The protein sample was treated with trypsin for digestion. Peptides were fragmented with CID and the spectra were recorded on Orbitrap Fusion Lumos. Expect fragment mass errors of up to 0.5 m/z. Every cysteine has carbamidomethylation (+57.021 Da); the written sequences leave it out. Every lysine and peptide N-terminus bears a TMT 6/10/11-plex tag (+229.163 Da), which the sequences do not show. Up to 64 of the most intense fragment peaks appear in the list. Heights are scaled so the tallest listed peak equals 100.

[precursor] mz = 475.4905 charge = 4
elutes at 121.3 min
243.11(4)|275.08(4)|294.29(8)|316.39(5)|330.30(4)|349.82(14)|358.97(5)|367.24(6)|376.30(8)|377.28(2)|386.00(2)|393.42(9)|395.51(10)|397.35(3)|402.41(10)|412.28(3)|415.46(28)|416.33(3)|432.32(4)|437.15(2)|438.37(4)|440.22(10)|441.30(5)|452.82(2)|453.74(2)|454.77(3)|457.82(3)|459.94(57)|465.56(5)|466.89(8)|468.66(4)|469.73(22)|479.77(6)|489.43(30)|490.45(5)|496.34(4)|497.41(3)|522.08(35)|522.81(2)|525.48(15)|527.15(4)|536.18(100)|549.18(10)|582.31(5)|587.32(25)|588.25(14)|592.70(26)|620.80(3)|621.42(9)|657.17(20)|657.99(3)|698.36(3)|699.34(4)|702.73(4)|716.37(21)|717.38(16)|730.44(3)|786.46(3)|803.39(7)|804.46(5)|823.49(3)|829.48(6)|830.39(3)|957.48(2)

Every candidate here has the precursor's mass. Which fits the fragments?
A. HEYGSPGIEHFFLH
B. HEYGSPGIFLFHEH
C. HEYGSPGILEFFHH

HEYGSPGILEFFHH, labeled C.

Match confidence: secure
Explained peaks: b1 367.24; y10^3 395.51; b5^2 402.41; y6^2 415.46; y3 440.22; b2 496.34; b8^2 536.18; y9^2 549.18; y4 587.32; y10^2 or b9^2 592.70; y11^2 620.80; b10^2 657.17; y5 or b4 716.37; b11^2 730.44; b5 803.39; y6 829.48; y6 iso1 830.39; b7 957.48